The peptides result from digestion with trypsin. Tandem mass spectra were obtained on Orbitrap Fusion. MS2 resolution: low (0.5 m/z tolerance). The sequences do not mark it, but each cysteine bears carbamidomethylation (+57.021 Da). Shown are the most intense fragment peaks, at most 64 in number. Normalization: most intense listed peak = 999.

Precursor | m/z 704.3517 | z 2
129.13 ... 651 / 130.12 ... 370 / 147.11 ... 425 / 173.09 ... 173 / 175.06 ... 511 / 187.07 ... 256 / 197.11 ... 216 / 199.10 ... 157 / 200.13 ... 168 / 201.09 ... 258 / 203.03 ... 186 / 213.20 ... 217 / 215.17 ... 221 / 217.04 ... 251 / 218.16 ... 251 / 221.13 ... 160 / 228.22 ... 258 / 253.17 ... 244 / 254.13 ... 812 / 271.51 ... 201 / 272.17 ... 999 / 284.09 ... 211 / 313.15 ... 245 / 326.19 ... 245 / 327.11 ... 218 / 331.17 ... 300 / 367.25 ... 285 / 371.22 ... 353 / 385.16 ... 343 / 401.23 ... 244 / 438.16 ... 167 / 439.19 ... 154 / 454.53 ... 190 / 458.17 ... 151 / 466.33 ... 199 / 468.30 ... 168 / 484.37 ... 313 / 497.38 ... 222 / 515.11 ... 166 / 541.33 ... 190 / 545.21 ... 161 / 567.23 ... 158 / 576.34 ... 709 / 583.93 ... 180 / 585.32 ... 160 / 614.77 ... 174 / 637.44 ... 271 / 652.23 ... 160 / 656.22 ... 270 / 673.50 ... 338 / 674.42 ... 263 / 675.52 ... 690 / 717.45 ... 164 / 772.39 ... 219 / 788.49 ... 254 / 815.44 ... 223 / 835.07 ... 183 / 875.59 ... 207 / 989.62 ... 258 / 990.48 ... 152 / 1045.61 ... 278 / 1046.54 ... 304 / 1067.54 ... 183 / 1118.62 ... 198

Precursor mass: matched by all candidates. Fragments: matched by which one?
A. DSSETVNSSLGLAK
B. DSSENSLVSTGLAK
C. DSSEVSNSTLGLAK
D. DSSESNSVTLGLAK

B (DSSENSLVSTGLAK). Matched b and y ions per candidate: 7 for A, 11 for B, 6 for C and 7 for D.

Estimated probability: 0.99
Marked peaks: y1-H2O (129.13), y1 (147.11), a2 (175.06), y2-H2O (200.13), y2-NH3 (201.09), b2 (203.03), y2 (218.16), b3-H2O (272.17), y3-H2O (313.15), y3 (331.17), y4-NH3 (371.22), b4-H2O (401.23), b5-H2O (515.11), y6 (576.34), y7 (675.52), y8 (788.49), b8-NH3 (815.44), y9 (875.59), y10 (989.62), y10 13C (990.48), y11 (1118.62)